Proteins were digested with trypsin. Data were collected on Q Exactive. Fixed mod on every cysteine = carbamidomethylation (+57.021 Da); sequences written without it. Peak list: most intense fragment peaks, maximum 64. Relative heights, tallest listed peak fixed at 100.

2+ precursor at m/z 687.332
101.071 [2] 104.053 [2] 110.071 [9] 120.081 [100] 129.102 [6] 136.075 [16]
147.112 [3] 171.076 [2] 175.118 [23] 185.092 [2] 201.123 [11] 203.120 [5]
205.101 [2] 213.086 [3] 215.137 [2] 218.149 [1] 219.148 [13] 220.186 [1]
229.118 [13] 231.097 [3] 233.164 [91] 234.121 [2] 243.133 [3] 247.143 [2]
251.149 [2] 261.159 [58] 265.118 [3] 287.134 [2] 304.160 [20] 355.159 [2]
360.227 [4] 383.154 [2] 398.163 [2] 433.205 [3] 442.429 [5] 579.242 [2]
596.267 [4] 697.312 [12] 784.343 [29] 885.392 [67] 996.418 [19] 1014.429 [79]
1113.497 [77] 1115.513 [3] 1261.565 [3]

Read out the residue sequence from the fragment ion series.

At charge 2+, a precursor m/z of 687.332 gives a neutral mass of 1372.649 Da.

The y series goes from the C-terminus, and its starting value is water plus a proton (19.018):
y1 175.118: +156.100 = R
y2 304.160: +129.042 = E
y3 433.205: +129.045 = E
y4 596.267: +163.062 = Y
y5 697.312: +101.045 = T
y6 784.343: +87.031 = S
y7 885.392: +101.049 = T
y8 1014.429: +129.037 = E
y9 1113.497: +99.068 = V
Final y -> MH+: 260.16 = a gap consistent with F + L/I

b ladder from the N-terminus, baseline proton = 1.007:
b2 261.159: +260.152 = a gap consistent with F + L/I
b3 360.227: +99.068 = V

Result: [260.152]VETSTYEER, incomplete where a mass is shown.

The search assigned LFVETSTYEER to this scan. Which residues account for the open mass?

LF weighs 260.152, for the gap of 260.152.
Its calculated mass is 1372.651 Da, and the precursor gives 1372.649.

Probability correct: 0.99
Peak assignments: y(1) at 175.12, y(2) at 304.16, y(3) at 433.21, y(4) at 596.27, y(5) at 697.31, y(6) at 784.34, y(7) at 885.39, y(8) at 1014.43, y(9) at 1113.50, b(2) at 261.16, b(3) at 360.23, y(2)-NH3 at 287.13, y(4)-NH3 at 579.24, y(8)-H2O at 996.42, a(2) at 233.16, internal VE-CO at 201.12, internal ET-H2O at 213.09, internal FV-CO at 219.15, internal VE at 229.12, internal ET at 231.10, internal FV at 247.14, internal TY at 265.12, Imm-F at 120.08, Imm-Y at 136.08